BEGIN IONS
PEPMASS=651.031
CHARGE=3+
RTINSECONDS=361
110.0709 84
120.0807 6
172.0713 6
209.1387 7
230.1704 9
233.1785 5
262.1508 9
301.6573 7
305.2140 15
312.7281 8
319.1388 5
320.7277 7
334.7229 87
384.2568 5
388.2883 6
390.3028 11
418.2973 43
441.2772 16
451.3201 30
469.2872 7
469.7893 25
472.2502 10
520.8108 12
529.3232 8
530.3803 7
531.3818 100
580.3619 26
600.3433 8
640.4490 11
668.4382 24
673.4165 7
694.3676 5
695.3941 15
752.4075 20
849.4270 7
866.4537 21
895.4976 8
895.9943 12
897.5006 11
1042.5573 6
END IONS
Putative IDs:
1) [+304.2071]-ILHVNGFNGDEK[+304.2071] (0.99)
Chemical formula: C75[13C]14H141N19[15N]4O25
Theoretical neutral mass: 1950.0820 Da
Explained intensity: 79%
Bond coverage: 11 of 11
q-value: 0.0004
Protein: Isoform 3 of Guanine nucleotide-binding protein G(s) subunit alpha isoforms short (GNAS, P63092-3)
Protein positions: 62-73
Neutral mass: 1950.071 Da
Stretches of unproven order: none
Interpreted peaks: 451.3201 y1, 580.3619 y2, 695.3941 y3, 752.4075 y4, 866.4537 y5, 418.2973 b1, 531.3818 b2, 668.4382 b3, 334.7229 b3++, 384.2568 b4++, 441.2772 b5++, 469.7893 b6++, 600.3433 b8++, 849.4270 y5-NH3, 390.3028 a1, 640.4490 a3, 172.0713 internal NG, 319.1388 internal NGF, 110.0709 immonium H, 120.0807 immonium F, 305.2140 intact tag

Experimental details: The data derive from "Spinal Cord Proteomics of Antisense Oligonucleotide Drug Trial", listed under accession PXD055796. Organism(s): Homo sapiens. enzyme=trypsin. Instrument: Orbitrap Astral (fragmentation by HCD).